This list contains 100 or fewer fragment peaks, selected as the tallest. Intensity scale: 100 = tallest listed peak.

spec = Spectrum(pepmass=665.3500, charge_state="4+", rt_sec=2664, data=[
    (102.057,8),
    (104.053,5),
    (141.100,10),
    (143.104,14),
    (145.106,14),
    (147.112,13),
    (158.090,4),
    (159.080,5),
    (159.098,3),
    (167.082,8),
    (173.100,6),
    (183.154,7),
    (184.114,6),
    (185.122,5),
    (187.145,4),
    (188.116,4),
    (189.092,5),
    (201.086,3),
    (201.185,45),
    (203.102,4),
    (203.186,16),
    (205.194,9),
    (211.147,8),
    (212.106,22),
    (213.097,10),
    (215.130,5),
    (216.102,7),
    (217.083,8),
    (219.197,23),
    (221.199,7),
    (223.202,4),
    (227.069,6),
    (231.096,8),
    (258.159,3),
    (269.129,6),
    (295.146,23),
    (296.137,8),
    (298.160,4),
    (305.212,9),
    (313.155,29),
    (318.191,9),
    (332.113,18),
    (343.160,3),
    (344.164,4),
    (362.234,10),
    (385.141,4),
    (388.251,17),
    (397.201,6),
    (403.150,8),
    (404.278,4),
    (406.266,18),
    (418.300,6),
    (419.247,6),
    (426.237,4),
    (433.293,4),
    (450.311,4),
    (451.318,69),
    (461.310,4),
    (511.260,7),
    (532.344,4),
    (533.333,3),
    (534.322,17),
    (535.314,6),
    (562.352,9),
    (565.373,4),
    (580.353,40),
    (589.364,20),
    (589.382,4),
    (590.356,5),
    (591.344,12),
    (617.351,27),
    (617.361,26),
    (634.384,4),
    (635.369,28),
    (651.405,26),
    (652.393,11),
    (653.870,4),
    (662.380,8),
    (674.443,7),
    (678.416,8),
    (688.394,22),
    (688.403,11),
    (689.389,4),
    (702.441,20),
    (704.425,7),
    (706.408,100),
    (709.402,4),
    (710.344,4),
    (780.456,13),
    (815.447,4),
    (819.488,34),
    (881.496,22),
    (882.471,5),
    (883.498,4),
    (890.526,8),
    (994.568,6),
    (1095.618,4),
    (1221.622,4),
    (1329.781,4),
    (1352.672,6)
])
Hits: {"(+304.21)-TQTAIASEDMPNTLTEAEK(+304.21)": 0.99}
Mods: an iTRAQ 8-plex tag on the N-terminus and an iTRAQ 8-plex tag on K19; Formula: C98[13C]14H188N28[15N]2O41S; Precursor error: +1.1 ppm; Intensity explained: 44%; Cleavages seen: 14 of 18; Protein: Spectrin beta chain, non-erythrocytic 1 (SPTBN1, Q01082); Organism: Homo sapiens; Precursor neutral mass: 2657.371 Da; Residues the ladder does not order: S7-D9, P11-N12, T15-E16
Fragment assignments: 102.057 immonium E; 104.053 immonium M; 305.212 whole tag; 332.113 int SED; 403.150 int ASED; 406.266 b1; 426.237 int PNTL; 451.318 y1; 534.322 b2; 562.352 y2-H2O; 580.353 y2; 617.351 b3-H2O; 635.369 b3; 651.405 y3; 653.870 y9^2; 678.416 a4; 688.394 b4-H2O; 689.389 b4-NH3; 706.408 b4; 819.488 b5; 881.496 y5; 890.526 b6; 994.568 y6; 1095.618 y7; 1221.622 b9; 1352.672 b10

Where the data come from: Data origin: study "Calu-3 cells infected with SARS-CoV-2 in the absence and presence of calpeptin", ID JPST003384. The sample is from Homo sapiens. Experimental condition: strain: Calu-3; material: cells. The sample was digested using trypsin. The instrument was TripleTOF 5600.